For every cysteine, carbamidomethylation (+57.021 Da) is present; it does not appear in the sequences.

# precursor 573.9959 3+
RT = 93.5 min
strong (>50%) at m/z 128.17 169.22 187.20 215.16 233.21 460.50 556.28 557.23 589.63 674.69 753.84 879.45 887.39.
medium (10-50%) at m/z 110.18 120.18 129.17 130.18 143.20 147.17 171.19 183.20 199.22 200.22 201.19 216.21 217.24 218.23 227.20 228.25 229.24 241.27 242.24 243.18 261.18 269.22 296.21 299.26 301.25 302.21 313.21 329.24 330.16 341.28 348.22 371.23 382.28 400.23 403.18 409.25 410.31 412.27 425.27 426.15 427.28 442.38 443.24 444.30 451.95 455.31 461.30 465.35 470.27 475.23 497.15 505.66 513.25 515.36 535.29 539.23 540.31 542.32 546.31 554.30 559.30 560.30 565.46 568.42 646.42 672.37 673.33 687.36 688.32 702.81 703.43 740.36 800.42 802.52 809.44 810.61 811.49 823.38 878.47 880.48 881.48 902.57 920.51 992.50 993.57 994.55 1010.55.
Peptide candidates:
- VDTGGLALLAHLVNQAK: confident
Modified residues: none; Molecular formula: C76H130N22O23; Precursor mass error: -1.2 ppm; Matched intensity: 23%
Labelled peaks:
753.84,y15++
215.16,b2
589.63,y11++
187.20,a2
460.50,y4
674.69,y13++
200.22,y2-H2O
809.44,y7
147.17,y1
993.57,y9
672.37,y6
110.18,imm H
559.30,y5
994.55,y9 13C
443.24,y4-NH3
329.24,y3-NH3

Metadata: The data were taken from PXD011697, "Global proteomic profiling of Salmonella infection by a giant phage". Origin (species): Salmonella phage SPN3US. Recorded for this sample: material: cells; medium: M9CA medium with glucose. The digesting enzyme was trypsin. Measured on Orbitrap Fusion Lumos. Low-resolution MS/MS; allow 0.5 m/z on fragment masses.